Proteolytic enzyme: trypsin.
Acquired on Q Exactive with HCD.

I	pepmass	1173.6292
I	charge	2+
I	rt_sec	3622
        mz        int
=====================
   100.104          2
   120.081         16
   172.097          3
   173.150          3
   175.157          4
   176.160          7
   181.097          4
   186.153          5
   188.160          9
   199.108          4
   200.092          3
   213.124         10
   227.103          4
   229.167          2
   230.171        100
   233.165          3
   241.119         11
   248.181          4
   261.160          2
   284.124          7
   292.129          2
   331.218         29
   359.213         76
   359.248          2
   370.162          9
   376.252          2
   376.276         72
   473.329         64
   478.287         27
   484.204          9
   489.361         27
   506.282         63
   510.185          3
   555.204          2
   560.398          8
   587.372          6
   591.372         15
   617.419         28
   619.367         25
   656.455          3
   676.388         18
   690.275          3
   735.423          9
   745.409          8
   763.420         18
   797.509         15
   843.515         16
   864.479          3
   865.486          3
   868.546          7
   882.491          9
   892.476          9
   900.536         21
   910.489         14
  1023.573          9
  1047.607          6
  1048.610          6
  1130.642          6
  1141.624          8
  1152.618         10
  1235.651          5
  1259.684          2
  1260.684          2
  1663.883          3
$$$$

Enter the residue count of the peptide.
The peptide is 17 residues long.

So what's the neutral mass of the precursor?
Take the m/z, subtract 1.00728, multiply what remains by 2, and you get 2345.244 Da.

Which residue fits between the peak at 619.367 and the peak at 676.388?
Here the gap is 57.021, a match for glycine (G) with its residue mass of 57.021.

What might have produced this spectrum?
(+229.16)-EFIGSFLEM(+15.99)FGPEGALK(+229.16)
ID confidence: very high, 99%
Other contenders: none

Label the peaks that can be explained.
[(376.276, "y(1) +K(+229.16)"), (489.361, "y(2) +L"), (560.398, "y(3) +A"), (617.419, "y(4) +G"), (843.515, "y(6) +PE"), (900.536, "y(7) +G"), (1047.607, "y(8) +F"), (359.213, "b(1) +(+229.16)-E"), (506.282, "b(2) +F"), (619.367, "b(3) +I"), (676.388, "b(4) +G"), (763.420, "b(5) +S"), (910.489, "b(6) +F"), (1023.573, "b(7) +L"), (1152.618, "b(8) +E"), (359.248, "y(1)-NH3"), (1130.642, "y(9)-CH4SO"), (1259.684, "y(10)-CH4SO"), (1663.883, "y(14)-CH4SO"), (745.409, "b(5)-H2O"), (892.476, "b(6)-H2O"), (1235.651, "b(9)-CH4SO"), (331.218, "a(1)"), (478.287, "a(2)"), (591.372, "a(3)"), (735.423, "a(5)"), (882.491, "a(6)"), (1141.624, "parent-CH4SO 2+"), (199.108, "PE-CO internal"), (227.103, "PE internal"), (233.165, "FI-CO internal"), (261.160, "FI internal"), (284.124, "GPE internal"), (292.129, "GSF internal"), (120.081, "imm(F)"), (230.171, "intact tag"), (1048.610, "y(8) 13C"), (1260.684, "y(10)-CH4SO 13C")]

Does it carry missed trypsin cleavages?
Missed sites: 0.

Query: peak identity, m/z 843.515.
It is y(6) at m/z 843.515: the last 6 residues (PEGALK), charge 1+.

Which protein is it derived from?
Choline-phosphate cytidylyltransferase A (Pcyt1a, P49586), residues 284 to 300.